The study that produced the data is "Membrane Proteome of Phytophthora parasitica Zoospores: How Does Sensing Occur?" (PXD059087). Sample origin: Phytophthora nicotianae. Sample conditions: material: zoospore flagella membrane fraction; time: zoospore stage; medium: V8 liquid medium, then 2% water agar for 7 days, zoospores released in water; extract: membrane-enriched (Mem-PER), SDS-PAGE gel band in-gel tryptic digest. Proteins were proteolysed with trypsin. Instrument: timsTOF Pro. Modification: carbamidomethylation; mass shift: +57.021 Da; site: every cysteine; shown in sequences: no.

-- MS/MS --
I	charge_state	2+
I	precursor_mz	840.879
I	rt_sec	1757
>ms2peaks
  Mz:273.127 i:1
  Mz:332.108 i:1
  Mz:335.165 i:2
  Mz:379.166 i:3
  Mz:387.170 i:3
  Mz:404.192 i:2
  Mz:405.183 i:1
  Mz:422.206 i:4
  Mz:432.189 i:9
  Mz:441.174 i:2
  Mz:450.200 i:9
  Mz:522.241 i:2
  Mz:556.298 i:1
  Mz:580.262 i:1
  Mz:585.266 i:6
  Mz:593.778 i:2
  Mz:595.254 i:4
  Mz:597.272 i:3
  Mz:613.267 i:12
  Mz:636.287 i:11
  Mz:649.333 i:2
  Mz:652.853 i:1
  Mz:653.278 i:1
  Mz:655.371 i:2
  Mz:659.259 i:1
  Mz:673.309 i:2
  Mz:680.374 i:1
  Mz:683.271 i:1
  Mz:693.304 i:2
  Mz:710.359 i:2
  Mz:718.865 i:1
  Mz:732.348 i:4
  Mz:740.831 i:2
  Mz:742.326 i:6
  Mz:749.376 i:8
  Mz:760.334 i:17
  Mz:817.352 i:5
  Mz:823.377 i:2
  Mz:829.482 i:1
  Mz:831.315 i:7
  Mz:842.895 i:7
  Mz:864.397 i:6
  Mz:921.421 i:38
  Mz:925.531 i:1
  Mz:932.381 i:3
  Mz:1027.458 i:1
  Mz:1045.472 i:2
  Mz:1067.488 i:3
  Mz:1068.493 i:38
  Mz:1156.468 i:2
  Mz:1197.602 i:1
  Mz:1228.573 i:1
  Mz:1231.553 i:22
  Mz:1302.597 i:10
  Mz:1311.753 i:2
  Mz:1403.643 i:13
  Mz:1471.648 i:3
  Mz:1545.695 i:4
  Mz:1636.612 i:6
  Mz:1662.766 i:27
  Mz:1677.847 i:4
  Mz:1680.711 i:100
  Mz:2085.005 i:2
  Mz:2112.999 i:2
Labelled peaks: 636.287: y6, 749.376: y7, 864.397: y8, 921.421: y9, 1068.493: y10, 1231.553: y11, 1302.597: y12, 1403.643: y13, 379.166: b4, 450.200: b5, 613.267: b6, 760.334: b7, 817.352: b8, 932.381: b9, 1045.472: b10, 732.348: y7-NH3, 432.189: b5-H2O, 595.254: b6-H2O, 742.326: b7-H2O, 1027.458: b10-H2O, 422.206: a5, 585.266: a6
First choice: GGYTAYFGDLGEESSK, 0.99
Modified residues: none; Molecular formula: C74H105N17O28; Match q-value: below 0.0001; Measured neutral mass: 1679.743 Da; Order taken from the database: G1-Y3, G11-K16